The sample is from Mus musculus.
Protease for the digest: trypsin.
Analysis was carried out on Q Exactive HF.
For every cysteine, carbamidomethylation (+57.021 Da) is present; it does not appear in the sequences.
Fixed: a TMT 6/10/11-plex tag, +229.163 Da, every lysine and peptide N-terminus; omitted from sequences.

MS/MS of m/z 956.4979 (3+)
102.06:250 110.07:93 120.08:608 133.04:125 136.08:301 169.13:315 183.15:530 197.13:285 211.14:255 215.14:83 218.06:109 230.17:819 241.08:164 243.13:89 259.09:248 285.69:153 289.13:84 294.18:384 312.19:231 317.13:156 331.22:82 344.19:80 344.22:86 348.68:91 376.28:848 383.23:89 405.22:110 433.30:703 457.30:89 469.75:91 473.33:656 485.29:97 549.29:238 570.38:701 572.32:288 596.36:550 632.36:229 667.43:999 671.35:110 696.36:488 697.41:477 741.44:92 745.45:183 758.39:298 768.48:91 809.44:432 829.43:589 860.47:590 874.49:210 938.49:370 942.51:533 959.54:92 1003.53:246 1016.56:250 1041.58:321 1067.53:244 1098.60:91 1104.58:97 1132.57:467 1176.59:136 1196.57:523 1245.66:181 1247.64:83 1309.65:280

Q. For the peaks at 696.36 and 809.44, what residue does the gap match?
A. The separation is 113.08, consistent with leucine or isoleucine (L/I) at residue mass 113.08.

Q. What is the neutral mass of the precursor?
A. Taking the proton mass 1.00728 off the m/z and then multiplying by 3 gives 2866.472 Da.

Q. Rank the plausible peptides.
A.
1) TM[Oxidation]AFLEEELPITACGVYTYGK (very strong)

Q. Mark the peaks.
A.
376.28  y1
433.30  y2
596.36  y3
697.41  y4
860.47  y5
959.54  y6
1016.56  y7
1176.59  y8
1247.64  y9
331.22  b1
549.29  b3
696.36  b4
809.44  b5
938.49  b6
1067.53  b7
1196.57  b8
1309.65  b9
942.51  y6-NH3
485.29  b3-CH4SO
632.36  b4-CH4SO
745.45  b5-CH4SO
874.49  b6-CH4SO
1003.53  b7-CH4SO
1132.57  b8-CH4SO
1245.66  b9-CH4SO
183.15  LP-CO internal
197.13  IT-H2O internal
211.14  LP internal
215.14  IT internal
218.06  CG internal
241.08  EE-H2O internal
243.13  LE internal
259.09  EE internal
294.18  PIT-H2O internal
312.19  PIT internal
317.13  CGV internal
383.23  PITA internal
102.06  imm. E
120.08  imm. F
133.04  imm. C(cam)
136.08  imm. Y
230.17  whole tag

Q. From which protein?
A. Pregnancy zone protein (Pzp, Q61838), residues 236 to 256.

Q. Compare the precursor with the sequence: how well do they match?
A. Error +6.3 ppm vs. calculated m/z 956.4919.